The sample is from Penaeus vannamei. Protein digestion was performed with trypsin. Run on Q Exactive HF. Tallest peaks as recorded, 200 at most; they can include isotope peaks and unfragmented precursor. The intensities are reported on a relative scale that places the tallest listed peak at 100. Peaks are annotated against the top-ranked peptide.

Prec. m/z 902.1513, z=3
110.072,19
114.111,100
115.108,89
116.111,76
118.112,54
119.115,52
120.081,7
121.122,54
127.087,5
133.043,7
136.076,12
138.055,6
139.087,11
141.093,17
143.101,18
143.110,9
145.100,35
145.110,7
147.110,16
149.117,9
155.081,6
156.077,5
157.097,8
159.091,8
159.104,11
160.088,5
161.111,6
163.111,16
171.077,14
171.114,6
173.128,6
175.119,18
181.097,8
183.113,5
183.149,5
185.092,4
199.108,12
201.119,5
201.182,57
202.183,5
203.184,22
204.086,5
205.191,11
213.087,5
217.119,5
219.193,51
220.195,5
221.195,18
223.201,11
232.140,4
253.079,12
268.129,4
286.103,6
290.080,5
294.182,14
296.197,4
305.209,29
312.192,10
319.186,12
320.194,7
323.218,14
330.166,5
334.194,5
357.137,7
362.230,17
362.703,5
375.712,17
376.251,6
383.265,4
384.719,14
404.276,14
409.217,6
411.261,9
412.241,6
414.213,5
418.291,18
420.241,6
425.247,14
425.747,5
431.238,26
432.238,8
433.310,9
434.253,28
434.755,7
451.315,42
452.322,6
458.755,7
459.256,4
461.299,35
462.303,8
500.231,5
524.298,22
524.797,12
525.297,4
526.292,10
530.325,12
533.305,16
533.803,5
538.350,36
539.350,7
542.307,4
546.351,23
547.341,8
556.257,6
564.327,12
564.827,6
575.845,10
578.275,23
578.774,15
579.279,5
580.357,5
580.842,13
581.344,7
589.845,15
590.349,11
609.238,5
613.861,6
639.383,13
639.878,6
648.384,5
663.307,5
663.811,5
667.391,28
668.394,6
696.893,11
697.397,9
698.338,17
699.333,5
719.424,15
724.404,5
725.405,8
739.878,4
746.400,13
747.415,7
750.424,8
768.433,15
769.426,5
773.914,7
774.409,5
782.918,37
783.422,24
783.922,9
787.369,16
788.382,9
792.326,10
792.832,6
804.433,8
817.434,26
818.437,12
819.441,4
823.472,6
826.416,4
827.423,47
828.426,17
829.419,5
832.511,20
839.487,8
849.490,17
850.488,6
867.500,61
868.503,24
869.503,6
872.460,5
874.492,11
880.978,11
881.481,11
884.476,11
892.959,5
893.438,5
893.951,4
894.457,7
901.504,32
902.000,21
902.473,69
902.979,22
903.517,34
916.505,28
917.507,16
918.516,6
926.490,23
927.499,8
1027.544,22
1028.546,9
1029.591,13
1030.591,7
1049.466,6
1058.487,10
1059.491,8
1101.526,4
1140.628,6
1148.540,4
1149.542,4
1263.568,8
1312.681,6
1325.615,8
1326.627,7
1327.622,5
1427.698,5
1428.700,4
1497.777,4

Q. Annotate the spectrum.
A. reporter = 114.11 | reporter = 115.11 | reporter = 116.11 | b5 = 867.50 | reporter = 118.11 | reporter = 121.12 | reporter = 119.12 | y4 = 827.42 | y1 = 451.32 | b12^2 = 782.92 | y2 = 538.35 | b5^2 = 434.25 | b3 = 667.39 | b12^2 13C = 783.42 | b5 13C = 868.50 | y5 = 926.49 | y6 = 1027.54 | b7-H2O^2 = 524.30 | H immonium = 110.07 | b4-H2O^2 = 375.71 | y4 13C = 828.43 | b5-H2O = 849.49 | b7^2 = 533.31 | b4 = 768.43 | b8^2 = 589.85 | b4^2 = 384.72 | int PTL-H2O = 294.18 | b5-H2O^2 = 425.25 | b9^2 = 639.38 | b8-H2O^2 = 580.84 | b2 = 530.33 | b7-H2O^2 13C = 524.80 | b14-H2O^2 13C = 881.48 | b14-H2O^2 = 880.98 | b10^2 = 696.89 | b8^2 13C = 590.35 | int PTL = 312.19 | y6 13C = 1028.55 | b12^2 13C2 = 783.92 | y1-H2O = 433.31 | int VPTL = 411.26 | b10^2 13C = 697.40 | y5 13C = 927.50 | b11^2 = 725.41 | b4-H2O = 750.42 | b8-H2O^2 13C = 581.34 | C(cam) immonium = 133.04 | b5^2 13C = 434.76 | y2 13C = 539.35 | b12-H2O^2 = 773.91 | y7 = 1140.63 | y9 = 1312.68 | b5 13C2 = 869.50 | b3 13C = 668.39 | b9^2 13C = 639.88 | y1 13C = 452.32 | b5-H2O 13C = 850.49 | b5-H2O^2 13C = 425.75 | b7^2 13C = 533.80 | b3^2 = 334.19 | y4^2 = 414.21 | int DLT = 330.17 | y10 = 1427.70 | b12-H2O^2 13C = 774.41 | y10 13C = 1428.70 | b7-H2O^2 13C2 = 525.30

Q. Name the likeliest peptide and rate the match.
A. [iTRAQ8plex]-PQHTVPTLVDGDLTVC[Carbamidomethyl]ESK[iTRAQ8plex]
Reliability: very high, 99%
Next best: none close

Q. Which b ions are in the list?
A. b2, b3, b4, b5, b7, b8, b9, b10, b11 and b12.

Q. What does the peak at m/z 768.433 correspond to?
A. It is b4 at m/z 768.433: the first 4 residues (PQHT), charge 1+.

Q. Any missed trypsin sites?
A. None.